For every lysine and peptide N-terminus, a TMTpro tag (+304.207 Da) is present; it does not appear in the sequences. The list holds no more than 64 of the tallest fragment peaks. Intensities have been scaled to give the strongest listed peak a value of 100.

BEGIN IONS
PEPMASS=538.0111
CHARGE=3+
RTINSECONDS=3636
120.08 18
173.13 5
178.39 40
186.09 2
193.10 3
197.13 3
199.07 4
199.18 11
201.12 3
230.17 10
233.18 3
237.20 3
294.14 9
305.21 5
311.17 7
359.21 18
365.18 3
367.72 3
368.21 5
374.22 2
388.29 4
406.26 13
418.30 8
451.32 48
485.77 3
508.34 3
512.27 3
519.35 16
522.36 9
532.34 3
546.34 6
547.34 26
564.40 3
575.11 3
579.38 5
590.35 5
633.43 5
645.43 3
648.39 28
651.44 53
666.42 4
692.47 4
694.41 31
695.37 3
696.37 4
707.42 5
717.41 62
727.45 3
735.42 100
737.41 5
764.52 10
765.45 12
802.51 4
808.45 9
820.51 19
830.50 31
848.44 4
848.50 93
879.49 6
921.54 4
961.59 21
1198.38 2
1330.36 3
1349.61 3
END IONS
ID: TLESLILSK (98%)
Mods: only the fixed ones
Bonds covered: 7 of 8
Protein: Cargo-transport protein YPP1 (YPP1, P46951)
Position in protein: 513-521
Taxon: Saccharomyces cerevisiae
Measured neutral mass: 1611.011 Da
Peak identities: int SL-CO at 173.13 | int SL at 201.12 | cleaved tag at 305.21 | b1 at 406.26 | y1 at 451.32 | b2 at 519.35 | y7++ at 547.34 | y3-H2O at 633.43 | b3 at 648.39 | y3 at 651.44 | a4 at 707.42 | b4-H2O at 717.41 | b4 at 735.42 | y4 at 764.52 | a5 at 820.51 | b5-H2O at 830.50 | b5 at 848.50 | b6 at 961.59

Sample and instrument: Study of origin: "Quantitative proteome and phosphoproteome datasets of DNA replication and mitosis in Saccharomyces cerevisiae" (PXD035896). Material from Saccharomyces cerevisiae was analysed. Conditions of this sample: strain: W303; material: cells; genotype: wild type; medium: YEPD (yeast extract, peptone, glucose); method: TMT isobaric labelling. Proteolysis: trypsin. Fragmentation type: HCD.